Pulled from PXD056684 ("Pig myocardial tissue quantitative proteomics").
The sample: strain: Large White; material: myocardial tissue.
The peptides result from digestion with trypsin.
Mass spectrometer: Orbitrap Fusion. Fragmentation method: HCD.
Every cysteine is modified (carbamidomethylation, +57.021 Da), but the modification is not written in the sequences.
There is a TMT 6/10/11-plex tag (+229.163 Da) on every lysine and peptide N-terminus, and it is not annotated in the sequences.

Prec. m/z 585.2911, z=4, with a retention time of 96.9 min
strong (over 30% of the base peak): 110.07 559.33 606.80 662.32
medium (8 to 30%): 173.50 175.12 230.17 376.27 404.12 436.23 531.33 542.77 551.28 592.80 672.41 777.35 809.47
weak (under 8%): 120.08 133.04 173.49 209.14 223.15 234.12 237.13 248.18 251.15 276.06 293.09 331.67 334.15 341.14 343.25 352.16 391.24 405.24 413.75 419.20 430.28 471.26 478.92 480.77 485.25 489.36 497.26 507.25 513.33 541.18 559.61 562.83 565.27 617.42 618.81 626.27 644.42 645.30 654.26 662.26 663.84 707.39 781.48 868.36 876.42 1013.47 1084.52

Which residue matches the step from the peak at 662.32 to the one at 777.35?
It works out to 115.03, which fits aspartate (D) (residue mass 115.03).

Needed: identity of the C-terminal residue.
It is arginine (R).

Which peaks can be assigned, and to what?
110.07: H immonium, 662.32: y5, 559.33: b3, 606.80: b8^2+, 542.77: b7^2+, 672.41: b4, 531.33: a3, 230.17: whole tag, 175.12: y1, 809.47: b5, 404.12: internal CDQ, 777.35: y6, 436.23: y3, 430.28: b2, 644.42: a4, 876.42: y7, 343.25: b1, 331.67: y5^2+, 341.14: internal PEN, 618.81: y10-H2O^2+, 565.27: y4, 251.15: internal LH, 645.30: y5-NH3, 405.24: b5^2+, 485.25: b6^2+, 209.14: internal HV-CO, 120.08: F immonium, 541.18: internal HCDQ, 133.04: C(cam) immonium, 559.61: b12^3+, 1013.47: y8, 419.20: y3-NH3, 276.06: internal CD, 352.16: internal HVD, 223.15: internal LH-CO, 507.25: y8^2+, 1084.52: b7, 237.13: internal HV, 781.48: a5

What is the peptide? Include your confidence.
{"LSELHCDQLHVDPENFR": 0.99}

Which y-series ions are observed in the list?
y1, y3, y4, y5, y6, y7 and y8.

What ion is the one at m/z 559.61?
Peak at m/z 559.61, assigned b12^3+: the first 12 residues (LSELHCDQLHVD), charge 3+.

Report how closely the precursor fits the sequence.
-0.9 ppm, based on a calculated m/z of 585.2916.

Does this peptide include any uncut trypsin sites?
There are none.